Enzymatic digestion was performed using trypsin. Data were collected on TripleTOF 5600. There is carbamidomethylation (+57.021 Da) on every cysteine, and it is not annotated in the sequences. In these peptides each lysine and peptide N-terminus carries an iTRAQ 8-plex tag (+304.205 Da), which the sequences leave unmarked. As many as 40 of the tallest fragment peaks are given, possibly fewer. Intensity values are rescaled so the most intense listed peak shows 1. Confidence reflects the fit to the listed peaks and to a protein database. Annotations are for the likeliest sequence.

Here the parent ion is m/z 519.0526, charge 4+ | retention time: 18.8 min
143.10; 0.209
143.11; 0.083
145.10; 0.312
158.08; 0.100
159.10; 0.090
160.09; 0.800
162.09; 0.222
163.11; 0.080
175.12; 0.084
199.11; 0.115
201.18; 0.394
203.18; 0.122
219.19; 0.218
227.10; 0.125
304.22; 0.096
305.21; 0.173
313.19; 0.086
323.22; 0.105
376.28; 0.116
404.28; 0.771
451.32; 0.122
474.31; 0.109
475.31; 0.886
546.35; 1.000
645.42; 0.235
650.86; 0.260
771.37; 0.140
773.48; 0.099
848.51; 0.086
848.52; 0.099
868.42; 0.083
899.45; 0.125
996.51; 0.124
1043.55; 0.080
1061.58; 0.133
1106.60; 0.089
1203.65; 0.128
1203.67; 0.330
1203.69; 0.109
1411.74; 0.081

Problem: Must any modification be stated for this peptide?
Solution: Modifications to report: none.

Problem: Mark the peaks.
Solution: 451.32 [y(1) +K], 848.52 [y(5)], 1106.60 [y(7) +EE], 1203.67 [y(8) +P], 650.86 [y(9) 2+ +P], 404.28 [b(1) +V], 475.31 [b(2) +A], 546.35 [b(3) +A], 645.42 [b(4) +V], 773.48 [b(5) +Q], 1411.74 [y(10)-NH3], 376.28 [a(1)], 199.11 [internal PE-CO], 227.10 [internal PE], 305.21 [cleaved tag]

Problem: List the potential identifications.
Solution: VAAVQPPEEGPSRK
Conf.: 99%